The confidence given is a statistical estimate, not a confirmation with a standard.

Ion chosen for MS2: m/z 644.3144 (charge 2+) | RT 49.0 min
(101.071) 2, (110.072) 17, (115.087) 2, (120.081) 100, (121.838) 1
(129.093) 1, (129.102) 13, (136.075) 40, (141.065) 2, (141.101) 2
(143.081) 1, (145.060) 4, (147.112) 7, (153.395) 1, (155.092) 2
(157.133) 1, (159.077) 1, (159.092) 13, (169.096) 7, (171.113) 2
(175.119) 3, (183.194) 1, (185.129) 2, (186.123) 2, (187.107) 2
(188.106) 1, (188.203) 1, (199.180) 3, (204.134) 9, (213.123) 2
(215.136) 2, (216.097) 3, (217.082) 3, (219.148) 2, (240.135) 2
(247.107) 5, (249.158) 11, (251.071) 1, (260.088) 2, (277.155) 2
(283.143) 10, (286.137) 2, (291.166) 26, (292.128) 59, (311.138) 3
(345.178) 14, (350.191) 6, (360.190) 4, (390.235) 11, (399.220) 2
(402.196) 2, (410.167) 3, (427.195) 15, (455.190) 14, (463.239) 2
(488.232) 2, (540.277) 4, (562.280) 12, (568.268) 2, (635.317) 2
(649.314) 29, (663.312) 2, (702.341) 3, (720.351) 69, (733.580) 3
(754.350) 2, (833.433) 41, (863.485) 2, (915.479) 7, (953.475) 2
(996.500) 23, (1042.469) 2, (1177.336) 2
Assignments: 120.08 immonium F, 129.10 y1-H2O, 136.08 immonium Y, 141.07 internal-AS-H2O, 145.06 b2, 147.11 y1, 157.13 internal-IA-CO, 159.08 internal-AS, 185.13 internal-IA, 186.12 y2-H2O, 187.11 y2-NH3, 204.13 y2, 216.10 internal-ASG, 249.16 internal-YI-CO, 260.09 internal-SGD, 277.16 internal-YI, 283.14 internal-FY-CO, 291.17 y3, 292.13 b3, 311.14 internal-FY, 390.24 y4, 427.20 a4, 455.19 b4, 488.23 y5-NH3, 562.28 y6, 649.31 y7, 702.34 y8-H2O, 720.35 y8, 833.43 y9, 996.50 y10
Best match: SGFYIASGDVSGK (99%)
Elemental formula: C57H86N14O20; Calculated monoisotopic mass: 1286.6143 Da; Explained intensity: 78%; Protein: WD repeat-containing protein 1 (WDR1, O75083); Location: 69-81; Species: Homo sapiens; Observed mass: 1286.614 Da; Order not shown by the fragments: S1-G2, G8-D9

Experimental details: The sample under study is from Homo sapiens. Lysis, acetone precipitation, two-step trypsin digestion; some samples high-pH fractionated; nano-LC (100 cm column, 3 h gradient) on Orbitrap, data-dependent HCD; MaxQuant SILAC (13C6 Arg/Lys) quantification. Sample conditions: strain: HCA2-hTert; material: primary fibroblasts; genotype: ATG7 knockout; treatment: heavy SILAC labeling (13C6 Arg, 13C6 Lys); time: 2 days of labeling; medium: SILAC MEM with 15% dialyzed FBS; setting: confluent quiescent culture. The spectra were recorded with HCD fragmentation.